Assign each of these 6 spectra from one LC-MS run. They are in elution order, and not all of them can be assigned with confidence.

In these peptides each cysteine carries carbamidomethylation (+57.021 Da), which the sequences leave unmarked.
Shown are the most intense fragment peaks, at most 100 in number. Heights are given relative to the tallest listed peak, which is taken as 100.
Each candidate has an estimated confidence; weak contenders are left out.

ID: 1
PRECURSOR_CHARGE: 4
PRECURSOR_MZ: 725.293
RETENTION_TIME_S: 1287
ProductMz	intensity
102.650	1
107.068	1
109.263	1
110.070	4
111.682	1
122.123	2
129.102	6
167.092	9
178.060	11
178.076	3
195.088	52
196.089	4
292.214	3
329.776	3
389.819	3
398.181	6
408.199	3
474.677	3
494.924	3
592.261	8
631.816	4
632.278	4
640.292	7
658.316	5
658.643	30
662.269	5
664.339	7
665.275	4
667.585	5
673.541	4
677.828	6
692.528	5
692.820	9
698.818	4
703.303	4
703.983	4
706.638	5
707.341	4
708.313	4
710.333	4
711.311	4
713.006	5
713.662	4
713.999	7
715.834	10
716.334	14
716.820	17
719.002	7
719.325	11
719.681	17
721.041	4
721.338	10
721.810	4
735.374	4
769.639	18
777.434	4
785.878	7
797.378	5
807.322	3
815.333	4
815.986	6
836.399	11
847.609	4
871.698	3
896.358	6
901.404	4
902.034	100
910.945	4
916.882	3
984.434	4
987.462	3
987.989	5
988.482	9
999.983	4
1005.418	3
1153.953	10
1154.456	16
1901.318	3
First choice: GHPYHPPCSECSCSVCFKEQCGSK (tentative)
Peak identities: imm H (110.070), y_1-H2O (129.102), a_2 (167.092), b_2 (195.088), b_2 13C (196.089), int. HPY (398.181), b_5 (592.261), precursor-NH3^4 (721.041), y_19^3 (769.639), y_20^3 (815.333), y_7 (836.399), y_22^3 (902.034), y_19^2 (1153.953), y_19^2 13C (1154.456)

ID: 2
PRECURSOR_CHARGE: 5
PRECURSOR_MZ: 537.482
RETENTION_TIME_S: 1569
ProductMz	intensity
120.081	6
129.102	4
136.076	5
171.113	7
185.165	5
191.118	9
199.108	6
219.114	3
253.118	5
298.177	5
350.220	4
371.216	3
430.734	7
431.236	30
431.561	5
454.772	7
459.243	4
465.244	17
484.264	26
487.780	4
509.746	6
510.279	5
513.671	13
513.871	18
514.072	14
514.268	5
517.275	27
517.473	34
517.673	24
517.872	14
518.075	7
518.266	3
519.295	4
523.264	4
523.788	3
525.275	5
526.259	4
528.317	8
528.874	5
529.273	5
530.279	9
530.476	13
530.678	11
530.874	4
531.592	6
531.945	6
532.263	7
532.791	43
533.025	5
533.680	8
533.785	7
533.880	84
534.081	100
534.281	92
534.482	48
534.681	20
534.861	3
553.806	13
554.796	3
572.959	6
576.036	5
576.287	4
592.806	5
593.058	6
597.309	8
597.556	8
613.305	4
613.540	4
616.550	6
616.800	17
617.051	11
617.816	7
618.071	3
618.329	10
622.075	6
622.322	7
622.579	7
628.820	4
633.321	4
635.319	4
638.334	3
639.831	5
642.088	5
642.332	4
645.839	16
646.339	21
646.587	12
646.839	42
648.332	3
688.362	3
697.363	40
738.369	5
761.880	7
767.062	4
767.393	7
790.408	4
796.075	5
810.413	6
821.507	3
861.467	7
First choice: TPVSSLRPEPPETGESHLRLEHSK (good)
Monoisotopic mass: 2682.3725 Da
Explained intensity: 63%
Peak identities: y_1-H2O (129.102), a_2 (171.113), b_2 (199.108), b_3 (298.177), b_7^2 (371.216), y_11^3 (431.561), y_12^3 (465.244), b_9^2 (484.264), y_23^5 (517.275), y_23^5 13C (517.473), y_23^5 13C2 (517.673), y_23^5 13C3 (517.872), b_10-H2O^2 (523.788), b_10^2 (532.791), precursor-H2O^5 (533.880), precursor-NH3^5 (534.081), precursor-NH3^5 13C (534.281), precursor-NH3^5 13C2 (534.482), precursor-NH3^5 13C3 (534.681), y_9^2 (553.806), y_15^3 (572.959), y_10^2 (618.329), b_12^2 (645.839), b_12^2 13C (646.339), y_11^2 (646.839), y_17^3 (648.332), y_12-H2O^2 (688.362), y_12^2 (697.363), y_13^2 (761.880), y_20^3 (767.062), y_20^3 13C (767.393), y_21^3 (796.075), y_14^2 (810.413)

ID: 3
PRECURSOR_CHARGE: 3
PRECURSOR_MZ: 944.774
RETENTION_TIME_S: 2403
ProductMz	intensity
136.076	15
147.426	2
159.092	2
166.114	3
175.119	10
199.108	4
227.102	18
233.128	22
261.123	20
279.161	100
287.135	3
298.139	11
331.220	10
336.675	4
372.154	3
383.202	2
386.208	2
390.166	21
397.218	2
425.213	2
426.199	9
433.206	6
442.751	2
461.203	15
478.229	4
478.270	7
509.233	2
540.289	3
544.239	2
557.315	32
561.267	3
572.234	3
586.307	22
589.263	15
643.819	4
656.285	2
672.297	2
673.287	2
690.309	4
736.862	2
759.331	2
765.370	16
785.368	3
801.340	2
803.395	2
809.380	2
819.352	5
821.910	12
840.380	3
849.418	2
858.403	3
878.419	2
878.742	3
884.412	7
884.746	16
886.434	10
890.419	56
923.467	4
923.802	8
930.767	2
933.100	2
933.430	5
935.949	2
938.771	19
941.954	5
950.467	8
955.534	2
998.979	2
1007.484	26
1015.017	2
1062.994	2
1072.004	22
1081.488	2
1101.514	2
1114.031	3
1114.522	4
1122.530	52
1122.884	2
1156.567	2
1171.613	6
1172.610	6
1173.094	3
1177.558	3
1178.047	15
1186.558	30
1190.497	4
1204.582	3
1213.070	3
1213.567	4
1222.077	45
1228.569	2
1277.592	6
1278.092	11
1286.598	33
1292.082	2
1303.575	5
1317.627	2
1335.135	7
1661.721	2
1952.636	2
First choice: YPEAQTENQEIGWDSEALVDPERR (firm)
Monoisotopic mass: 2831.2998 Da
Explained intensity: 88%
Peak identities: imm Y (136.076), imm W (159.092), y_2^2 (166.114), y_1 (175.119), int. PE-CO (199.108), int. PE (227.102), a_2 (233.128), b_2 (261.123), y_4^2 (279.161), int. PEA (298.139), y_2 (331.220), y_5^2 (336.675), b_3-H2O (372.154), int. PER (383.202), y_6^2 (386.208), b_3 (390.166), int. PEAQ (426.199), a_4 (433.206), y_7^2 (442.751), b_4 (461.203), y_8^2 (478.270), y_4-NH3 (540.289), y_4 (557.315), a_5 (561.267), b_5-NH3 (572.234), y_10^2 (586.307), b_5 (589.263), y_11^2 (643.819), int. PEAQTE (656.285), b_6-H2O (672.297), b_6-NH3 (673.287), b_6 (690.309), y_12^2 (736.862), y_13^2 (765.370), b_7-H2O (801.340), b_7 (819.352), y_14^2 (821.910), y_15^2 (886.434), y_23^3 (890.419), precursor-H2O^3 (938.771), y_16-NH3^2 (941.954), y_16^2 (950.467), y_8 (955.534), y_17-NH3^2 (998.979), y_17^2 (1007.484), y_18-H2O^2 (1062.994), y_18^2 (1072.004), y_19^2 (1122.530), y_10 (1171.613), y_10 13C (1172.610), y_20-H2O^2 (1177.558), y_20-NH3^2 (1178.047), y_20^2 (1186.558), b_10 (1190.497), y_21-H2O^2 (1213.070), y_21-NH3^2 (1213.567), y_21^2 (1222.077), y_22-H2O^2 (1277.592), y_22-NH3^2 (1278.092), y_22^2 (1286.598), b_11 (1303.575), y_23^2 (1335.135), b_14 (1661.721)

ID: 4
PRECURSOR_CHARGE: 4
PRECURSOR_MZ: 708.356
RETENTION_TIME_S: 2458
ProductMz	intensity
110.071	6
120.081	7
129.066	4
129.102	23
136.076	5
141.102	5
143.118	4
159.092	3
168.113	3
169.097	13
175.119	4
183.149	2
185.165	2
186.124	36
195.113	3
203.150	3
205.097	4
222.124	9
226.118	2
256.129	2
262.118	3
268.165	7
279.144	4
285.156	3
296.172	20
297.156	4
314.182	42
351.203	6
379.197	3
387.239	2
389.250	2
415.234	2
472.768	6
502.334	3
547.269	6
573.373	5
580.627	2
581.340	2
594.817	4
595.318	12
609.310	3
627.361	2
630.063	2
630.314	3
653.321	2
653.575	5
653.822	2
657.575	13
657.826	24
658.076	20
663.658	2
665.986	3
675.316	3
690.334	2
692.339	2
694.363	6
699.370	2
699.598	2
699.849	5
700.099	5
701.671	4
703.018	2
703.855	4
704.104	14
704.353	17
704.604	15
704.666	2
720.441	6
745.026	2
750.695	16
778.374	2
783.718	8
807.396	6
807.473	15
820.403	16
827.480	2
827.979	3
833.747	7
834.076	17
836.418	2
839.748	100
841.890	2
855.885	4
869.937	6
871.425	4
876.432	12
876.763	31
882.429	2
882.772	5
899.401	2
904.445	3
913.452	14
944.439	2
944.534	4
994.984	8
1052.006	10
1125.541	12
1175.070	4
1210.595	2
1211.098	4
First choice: GKQPAVFNYSVHDEQWHSFAITIR (firm)
Monoisotopic mass: 2829.3987 Da
Explained intensity: 63%
Peak identities: imm H (110.071), imm F (120.081), imm Y (136.076), imm W (159.092), b_2-H2O (168.113), b_2-NH3 (169.097), y_1 (175.119), b_2 (186.124), int. QP (226.118), int. FN (262.118), int. PAV (268.165), b_3-H2O (296.172), b_3-NH3 (297.156), b_3 (314.182), y_3 (389.250), int. PAVF (415.234), y_8^2 (472.768), y_4 (502.334), y_13^3 (547.269), y_5 (573.373), b_6 (581.340), y_15^3 (609.310), y_21^4 (630.063), y_21^4 13C (630.314), y_16^3 (663.658), b_17^3 (675.316), int. PAVFNY (692.339), y_11^2 (694.363), y_17^3 (701.671), precursor-H2O^4 (703.855), precursor-NH3^4 (704.104), precursor-NH3^4 13C (704.353), precursor-NH3^4 13C2 (704.604), y_6 (720.441), y_18^3 (750.695), y_19^3 (783.718), y_20^3 (807.396), y_7 (807.473), y_13^2 (820.403), y_21^3 (839.748), y_14^2 (869.937), y_22^3 (882.429), y_15-H2O^2 (904.445), y_15^2 (913.452), y_8 (944.534), y_16^2 (994.984), y_17^2 (1052.006), y_18^2 (1125.541), y_19^2 (1175.070), y_20^2 (1210.595), y_20^2 13C (1211.098)

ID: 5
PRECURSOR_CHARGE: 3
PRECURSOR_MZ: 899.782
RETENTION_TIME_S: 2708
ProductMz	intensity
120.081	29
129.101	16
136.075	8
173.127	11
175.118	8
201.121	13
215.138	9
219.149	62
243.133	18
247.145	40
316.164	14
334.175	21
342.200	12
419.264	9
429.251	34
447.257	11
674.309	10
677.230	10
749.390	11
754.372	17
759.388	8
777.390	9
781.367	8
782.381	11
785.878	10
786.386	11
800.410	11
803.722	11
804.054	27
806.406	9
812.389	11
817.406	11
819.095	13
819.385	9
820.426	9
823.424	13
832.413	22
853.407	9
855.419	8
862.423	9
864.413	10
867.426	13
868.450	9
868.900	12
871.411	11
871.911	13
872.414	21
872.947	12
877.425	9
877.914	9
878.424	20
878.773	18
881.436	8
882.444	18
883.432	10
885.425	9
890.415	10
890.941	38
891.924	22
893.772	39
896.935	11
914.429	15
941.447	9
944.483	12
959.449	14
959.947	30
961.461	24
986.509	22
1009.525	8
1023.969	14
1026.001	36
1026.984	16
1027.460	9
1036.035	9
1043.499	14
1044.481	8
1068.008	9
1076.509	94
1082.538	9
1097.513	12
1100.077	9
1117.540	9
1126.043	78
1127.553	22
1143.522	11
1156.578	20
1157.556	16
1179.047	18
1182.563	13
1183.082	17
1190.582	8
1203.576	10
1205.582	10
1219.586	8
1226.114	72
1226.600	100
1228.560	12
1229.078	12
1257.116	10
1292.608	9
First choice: FVSIVTEEEGVYSVDYSKFGNTVK (good)
Monoisotopic mass: 2696.3221 Da
Explained intensity: 47%
Peak identities: imm F (120.081), y_1-H2O (129.101), imm Y (136.075), int. SI-CO (173.127), int. SI (201.121), a_2 (219.149), b_2 (247.145), b_3-H2O (316.164), b_3 (334.175), a_4 (419.264), b_4-H2O (429.251), b_4 (447.257), y_13^2 (754.372), y_15-H2O^2 (823.424), y_15^2 (832.413), precursor-H2O^3 (893.772), y_16^2 (896.935), y_17^2 (961.461), y_18^2 (1026.001), y_19-NH3^2 (1068.008), y_19^2 (1076.509), y_20-NH3^2 (1117.540), y_20^2 (1126.043), y_21^2 (1182.563), b_11 (1190.582), y_22^2 (1226.114), b_22^2 (1226.600)

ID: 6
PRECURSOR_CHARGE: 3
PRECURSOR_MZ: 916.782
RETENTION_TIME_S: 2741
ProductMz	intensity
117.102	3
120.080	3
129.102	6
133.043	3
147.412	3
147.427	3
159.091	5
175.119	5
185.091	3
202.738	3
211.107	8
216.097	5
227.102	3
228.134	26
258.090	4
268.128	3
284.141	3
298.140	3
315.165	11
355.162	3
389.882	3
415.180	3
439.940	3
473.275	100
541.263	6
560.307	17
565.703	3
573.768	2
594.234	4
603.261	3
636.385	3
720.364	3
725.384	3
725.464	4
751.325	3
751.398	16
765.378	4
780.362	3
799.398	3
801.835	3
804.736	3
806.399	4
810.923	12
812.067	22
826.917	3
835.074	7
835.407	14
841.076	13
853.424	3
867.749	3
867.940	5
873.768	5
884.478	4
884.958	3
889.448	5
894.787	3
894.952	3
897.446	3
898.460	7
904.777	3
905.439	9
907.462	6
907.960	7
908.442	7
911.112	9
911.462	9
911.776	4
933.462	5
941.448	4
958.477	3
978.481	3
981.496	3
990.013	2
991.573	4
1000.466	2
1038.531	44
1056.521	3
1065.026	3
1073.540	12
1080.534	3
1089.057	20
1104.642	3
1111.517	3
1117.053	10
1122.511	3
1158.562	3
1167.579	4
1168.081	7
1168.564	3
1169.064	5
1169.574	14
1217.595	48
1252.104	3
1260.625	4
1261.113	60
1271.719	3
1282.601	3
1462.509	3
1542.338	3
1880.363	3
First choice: VQSPCTPLMNPFRLENVTVSESSR (good)
Monoisotopic mass: 2747.3371 Da
Explained intensity: 42%
Peak identities: imm F (120.080), imm C(cam) (133.043), y_1 (175.119), b_2-NH3 (211.107), b_2 (228.134), b_3-NH3 (298.140), b_3 (315.165), y_7 (765.378), y_14^2 (810.923), y_21^3 (812.067), y_22^3 (841.076), y_15^2 (867.940), precursor-NH3^3 (911.112), y_16^2 (933.462), y_9 (978.481), y_17-NH3^2 (981.496), y_17^2 (990.013), y_18^2 (1038.531), y_19-NH3^2 (1080.534), y_19^2 (1089.057), y_20^2 (1169.064), y_21^2 (1217.595), y_22-H2O^2 (1252.104), y_22^2 (1261.113)

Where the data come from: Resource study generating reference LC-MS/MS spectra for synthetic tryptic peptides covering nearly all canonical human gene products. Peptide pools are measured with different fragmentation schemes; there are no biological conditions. Sample details: run type: standard. Fragmentation was done with HCD. Material: synthetic peptides.